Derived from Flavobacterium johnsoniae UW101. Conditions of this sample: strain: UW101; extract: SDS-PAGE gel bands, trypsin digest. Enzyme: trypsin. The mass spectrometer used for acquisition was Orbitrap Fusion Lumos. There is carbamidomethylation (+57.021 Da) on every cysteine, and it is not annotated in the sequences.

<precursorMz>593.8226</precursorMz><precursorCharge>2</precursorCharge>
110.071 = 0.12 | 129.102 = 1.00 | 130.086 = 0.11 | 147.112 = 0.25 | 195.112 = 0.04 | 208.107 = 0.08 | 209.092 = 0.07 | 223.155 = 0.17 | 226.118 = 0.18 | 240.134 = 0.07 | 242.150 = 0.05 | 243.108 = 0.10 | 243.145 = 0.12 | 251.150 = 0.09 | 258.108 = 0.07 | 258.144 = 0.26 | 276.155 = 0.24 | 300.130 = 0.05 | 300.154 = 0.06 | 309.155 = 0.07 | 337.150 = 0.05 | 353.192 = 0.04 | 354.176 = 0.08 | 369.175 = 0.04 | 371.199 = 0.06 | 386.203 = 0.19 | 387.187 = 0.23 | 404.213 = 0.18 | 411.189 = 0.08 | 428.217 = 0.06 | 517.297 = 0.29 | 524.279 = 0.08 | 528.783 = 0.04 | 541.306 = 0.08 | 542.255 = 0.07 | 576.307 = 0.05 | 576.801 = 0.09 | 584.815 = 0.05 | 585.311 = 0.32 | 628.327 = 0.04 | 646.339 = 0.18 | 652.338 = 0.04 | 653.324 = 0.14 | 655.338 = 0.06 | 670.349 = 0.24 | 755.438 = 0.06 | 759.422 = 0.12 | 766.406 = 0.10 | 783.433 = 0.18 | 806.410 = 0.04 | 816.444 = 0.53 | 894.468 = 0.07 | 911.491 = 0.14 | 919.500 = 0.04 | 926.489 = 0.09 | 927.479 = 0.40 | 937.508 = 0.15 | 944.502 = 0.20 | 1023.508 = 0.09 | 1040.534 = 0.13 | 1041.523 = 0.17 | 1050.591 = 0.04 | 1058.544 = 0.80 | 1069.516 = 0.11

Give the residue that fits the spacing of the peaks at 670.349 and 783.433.
That is a gap of 113.084, so it matches leucine or isoleucine (L/I) (residue mass 113.084).

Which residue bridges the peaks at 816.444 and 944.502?
The spacing of 128.058 matches glutamine (Q), whose residue mass is 128.059.

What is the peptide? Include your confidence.
KNQGLEIQEK (prob. 99%)

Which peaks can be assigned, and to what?
y1 +K	147.112
y2 +E	276.155
y3 +Q	404.213
y4 +I	517.297
y5 +E	646.339
y6 +L	759.422
y7 +G	816.444
y8 +Q	944.502
y9 +N	1058.544
b2 +KN	243.145
b3 +Q	371.199
b5 +GL	541.306
b6 +E	670.349
b7 +I	783.433
b8 +Q	911.491
b9 +E	1040.534
y1-H2O	129.102
y1-NH3	130.086
y2-H2O	258.144
y3-H2O	386.203
y3-NH3	387.187
y5-H2O	628.327
y8-H2O	926.489
y8-NH3	927.479
y9-NH3	1041.523
b2-NH3	226.118
b3-H2O	353.192
b3-NH3	354.176
b5-NH3	524.279
b6-H2O	652.338
b6-NH3	653.324
b7-NH3	766.406
b8-NH3	894.468
b9-NH3	1023.508
a7	755.438
prec-H2O++	584.815
prec-NH3++	585.311
IQ internal	242.150
NQ internal	243.108
QE internal	258.108
NQG internal	300.130
GLE internal	300.154